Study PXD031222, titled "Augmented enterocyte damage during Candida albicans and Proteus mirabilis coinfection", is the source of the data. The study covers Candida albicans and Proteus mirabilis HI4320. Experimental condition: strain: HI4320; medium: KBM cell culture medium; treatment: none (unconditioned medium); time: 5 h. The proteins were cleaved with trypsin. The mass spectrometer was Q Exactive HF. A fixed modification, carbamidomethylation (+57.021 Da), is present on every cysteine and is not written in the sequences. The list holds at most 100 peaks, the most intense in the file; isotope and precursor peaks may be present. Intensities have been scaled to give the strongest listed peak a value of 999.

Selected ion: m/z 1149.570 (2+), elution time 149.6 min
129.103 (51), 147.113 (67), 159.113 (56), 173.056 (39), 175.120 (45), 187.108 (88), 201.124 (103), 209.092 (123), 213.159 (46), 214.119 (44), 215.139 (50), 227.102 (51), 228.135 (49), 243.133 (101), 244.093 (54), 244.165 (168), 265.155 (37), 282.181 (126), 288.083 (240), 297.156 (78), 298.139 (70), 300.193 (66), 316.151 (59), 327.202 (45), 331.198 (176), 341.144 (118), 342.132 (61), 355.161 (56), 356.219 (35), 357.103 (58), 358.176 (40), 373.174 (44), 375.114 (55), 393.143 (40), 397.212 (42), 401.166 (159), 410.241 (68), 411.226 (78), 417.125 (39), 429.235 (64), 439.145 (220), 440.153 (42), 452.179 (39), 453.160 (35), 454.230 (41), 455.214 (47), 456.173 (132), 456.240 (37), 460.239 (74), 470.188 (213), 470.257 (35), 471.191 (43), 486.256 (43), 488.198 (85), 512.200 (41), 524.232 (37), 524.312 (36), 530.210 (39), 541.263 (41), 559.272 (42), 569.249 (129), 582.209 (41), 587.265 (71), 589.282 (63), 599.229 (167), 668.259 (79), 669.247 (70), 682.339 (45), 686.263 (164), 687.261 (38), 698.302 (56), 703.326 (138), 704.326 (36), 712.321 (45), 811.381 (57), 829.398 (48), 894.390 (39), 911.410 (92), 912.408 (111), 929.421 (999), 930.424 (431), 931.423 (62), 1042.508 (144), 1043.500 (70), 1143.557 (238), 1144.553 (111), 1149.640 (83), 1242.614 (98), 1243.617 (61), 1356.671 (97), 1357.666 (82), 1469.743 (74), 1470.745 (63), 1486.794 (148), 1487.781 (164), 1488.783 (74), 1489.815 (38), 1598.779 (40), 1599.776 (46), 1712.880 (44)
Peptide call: GDDISVLELNVTLPENEESPK (99%)
Intensity explained: 70%; Bond coverage: 18 of 20; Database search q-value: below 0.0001; Protein match: Cell division topological specificity factor (minE, B4EVV5); Measured neutral mass: 2297.125 Da; Residues whose order the peaks leave open: G1-D2, P14-E15
Marked peaks:
mz,ion
129.103,y1-H2O
147.113,y1
159.113,int(SV-CO)
173.056,b2
187.108,int(SV)
201.124,int(IS)
209.092,int(PE-H2O)
213.159,int(VL)
214.119,int(NV)
215.139,int(TL)
227.102,int(PE)
228.135,int(LN)
243.133,int(LE)
244.093,int(EN)
244.165,y2
282.181,int(ISV-H2O)
288.083,b3
298.139,int(DIS-H2O)
300.193,int(ISV)
316.151,int(DIS)
327.202,int(LNV)
331.198,y3
341.144,int(PEN)
356.219,int(LEL)
373.174,a4
401.166,b4
429.235,int(SVLE)
454.230,int(LPEN)
460.239,y4
470.188,b5-H2O
471.191,b5-H2O iso1
488.198,b5
559.272,a6
587.265,b6
589.282,y5
599.229,int(PENEE)
682.339,b7-H2O
686.263,int(PENEES)
687.261,int(PENEES) iso1
703.326,y6
704.326,y6 iso1
811.381,b8-H2O
829.398,b8
911.410,y8-H2O
929.421,y8
930.424,y8 iso1
931.423,y8 iso2
1042.508,y9
1143.557,y10
1144.553,y10 iso1
1242.614,y11
1243.617,y11 iso1
1356.671,y12
1357.666,y12 iso1
1469.743,y13
1470.745,y13 iso1
1598.779,y14
1599.776,y14 iso1